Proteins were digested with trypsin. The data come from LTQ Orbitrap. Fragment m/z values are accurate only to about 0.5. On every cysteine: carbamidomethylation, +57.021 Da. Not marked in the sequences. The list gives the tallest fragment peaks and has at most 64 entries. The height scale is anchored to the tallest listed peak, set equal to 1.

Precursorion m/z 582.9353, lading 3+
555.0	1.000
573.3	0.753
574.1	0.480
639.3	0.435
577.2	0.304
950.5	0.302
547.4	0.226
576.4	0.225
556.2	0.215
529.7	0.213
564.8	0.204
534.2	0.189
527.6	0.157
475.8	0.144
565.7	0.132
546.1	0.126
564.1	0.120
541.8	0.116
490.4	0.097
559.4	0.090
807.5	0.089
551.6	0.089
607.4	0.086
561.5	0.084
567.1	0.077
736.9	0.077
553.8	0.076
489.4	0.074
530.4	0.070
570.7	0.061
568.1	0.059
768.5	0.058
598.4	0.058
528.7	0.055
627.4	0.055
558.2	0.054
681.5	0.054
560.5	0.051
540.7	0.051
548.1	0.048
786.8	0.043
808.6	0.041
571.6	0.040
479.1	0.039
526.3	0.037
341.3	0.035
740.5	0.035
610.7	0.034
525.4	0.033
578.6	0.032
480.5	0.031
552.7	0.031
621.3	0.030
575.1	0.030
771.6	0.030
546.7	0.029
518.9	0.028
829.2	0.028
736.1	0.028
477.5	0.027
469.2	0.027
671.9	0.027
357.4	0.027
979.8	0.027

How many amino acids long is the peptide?
15 residues in total.

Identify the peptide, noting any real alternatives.
HTETGIPNESFEETR [very strong, 99%]

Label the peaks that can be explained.
555.0 -> y9++ | 639.3 -> b6+ | 577.2 -> precursor-H2O+++ | 534.2 -> y4+ | 490.4 -> b9++ | 607.4 -> b11++ | 786.8 -> b14++ | 526.3 -> b5+ | 621.3 -> b6-H2O+ | 469.2 -> b4+ | 671.9 -> b12++

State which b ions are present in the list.
b4, b5, b6, b9, b11, b12 and b14.